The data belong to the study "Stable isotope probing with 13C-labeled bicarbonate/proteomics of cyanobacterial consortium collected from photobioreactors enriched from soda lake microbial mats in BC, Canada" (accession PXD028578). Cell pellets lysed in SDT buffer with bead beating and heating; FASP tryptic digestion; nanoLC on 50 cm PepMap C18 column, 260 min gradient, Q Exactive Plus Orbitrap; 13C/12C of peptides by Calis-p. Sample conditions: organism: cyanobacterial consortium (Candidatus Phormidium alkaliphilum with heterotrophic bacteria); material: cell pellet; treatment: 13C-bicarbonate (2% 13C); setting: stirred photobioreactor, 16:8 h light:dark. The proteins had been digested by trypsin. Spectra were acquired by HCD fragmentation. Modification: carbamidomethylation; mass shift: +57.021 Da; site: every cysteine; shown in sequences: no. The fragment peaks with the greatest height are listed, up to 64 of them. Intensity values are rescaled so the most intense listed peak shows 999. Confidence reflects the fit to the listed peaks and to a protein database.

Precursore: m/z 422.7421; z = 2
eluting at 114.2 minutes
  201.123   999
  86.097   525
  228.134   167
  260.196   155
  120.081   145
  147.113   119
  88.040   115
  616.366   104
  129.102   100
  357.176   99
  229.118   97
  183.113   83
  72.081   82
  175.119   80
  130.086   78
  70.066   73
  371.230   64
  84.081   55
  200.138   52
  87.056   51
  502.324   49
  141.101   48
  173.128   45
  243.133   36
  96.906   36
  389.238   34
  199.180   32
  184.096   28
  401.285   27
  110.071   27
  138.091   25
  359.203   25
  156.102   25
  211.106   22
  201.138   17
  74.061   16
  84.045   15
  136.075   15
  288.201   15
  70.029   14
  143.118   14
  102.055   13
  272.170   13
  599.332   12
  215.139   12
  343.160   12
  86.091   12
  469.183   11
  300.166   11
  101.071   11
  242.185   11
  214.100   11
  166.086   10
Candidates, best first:
1. DLNLEIK, 99%
Mods: none | Molecular formula: C37H65N9O13 | Share of listed intensity explained: 76% | Bonds covered: 5 of 6 | Precursor neutral mass: 843.470 Da | Residues whose order the peaks leave open: D1-L2
Matched peaks: a2 = 201.123 | imm. L/I = 86.097 | internal LN = 228.134 | y2 = 260.196 | y1 = 147.113 | a1 = 88.040 | y5 = 616.366 | y1-H2O = 129.102 | internal NLE = 357.176 | b2 = 229.118 | y1-NH3 = 130.086 | y3-H2O = 371.230 | imm. K-NH3 = 84.081 | internal LN-CO = 200.138 | imm. N = 87.056 | y4 = 502.324 | internal LE = 243.133 | y3 = 389.238 | b2-H2O = 211.106 | imm. E-H2O = 84.045 | imm. E = 102.055 | internal LE-CO = 215.139 | b3 = 343.160 | y2-H2O = 242.185